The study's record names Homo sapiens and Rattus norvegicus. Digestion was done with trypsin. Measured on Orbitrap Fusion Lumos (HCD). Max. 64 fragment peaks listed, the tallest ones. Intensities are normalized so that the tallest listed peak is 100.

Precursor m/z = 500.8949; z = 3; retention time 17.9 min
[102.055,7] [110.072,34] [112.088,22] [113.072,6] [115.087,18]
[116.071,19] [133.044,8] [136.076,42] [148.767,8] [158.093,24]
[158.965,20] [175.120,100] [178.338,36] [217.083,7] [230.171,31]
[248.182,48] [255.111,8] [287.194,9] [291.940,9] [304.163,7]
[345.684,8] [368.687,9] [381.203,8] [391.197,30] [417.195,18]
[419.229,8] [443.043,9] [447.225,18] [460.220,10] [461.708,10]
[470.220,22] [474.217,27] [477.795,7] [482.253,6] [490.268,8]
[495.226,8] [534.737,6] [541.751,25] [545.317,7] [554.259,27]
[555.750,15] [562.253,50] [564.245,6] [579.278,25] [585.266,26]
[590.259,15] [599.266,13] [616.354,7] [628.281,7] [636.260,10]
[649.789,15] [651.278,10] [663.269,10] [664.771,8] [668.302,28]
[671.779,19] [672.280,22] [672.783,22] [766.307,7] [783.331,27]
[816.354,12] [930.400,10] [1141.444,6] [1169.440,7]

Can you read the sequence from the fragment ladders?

With m/z 500.8949 and charge 3+, the precursor has a neutral mass of 1499.663 Da.

y-ion ladder, read starting at the C-terminus, from H2O plus a proton (19.018):
y1 175.120: +156.102 = R
y2 304.163: +129.043 = E
y3 391.197: +87.034 = S
y4 554.259: +163.062 = Y
y5 668.302: +114.043 = N
y6 783.331: +115.029 = D
The last y ion falls 717.34 short of MH+, which corresponds to residues left unassigned

b ions: N-terminus first, starting mass one proton (1.007):
b1 287.194: +286.187 = G with the terminal +229.16
b2 447.225: +160.031 = C(+57.02)
b3 562.253: +115.028 = D

Between the cleavages of b 562.253 and y 783.331, by the precursor mass: 156.09 = R

Peptide matched to the spectrum: [TMT6plex]-GC[Carbamidomethyl]DRDNYSER, computed mass 1499.663 Da.

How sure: 0.99
Peak assignments:
175.12	y(1)
562.25	b(3)
136.08	Imm-Y
230.17	tag ion
391.20	y(3)
668.30	y(5)
554.26	y(4)
783.33	y(6)
474.22	b(6)^2
158.09	y(1)-17
470.22	y(7)^2
112.09	Imm-R-17
417.20	b(5)^2
447.23	b(2)
590.26	b(8)-18^2
555.75	b(7)^2
599.27	b(8)^2
816.35	b(5)-17
461.71	y(7)-17^2
651.28	y(5)-17
930.40	b(6)-17
287.19	b(1)
133.04	Imm-C(cam)
419.23	a(2)
495.23	prec-17^3
304.16	y(2)
217.08	internal SE
766.31	y(6)-17
102.06	Imm-E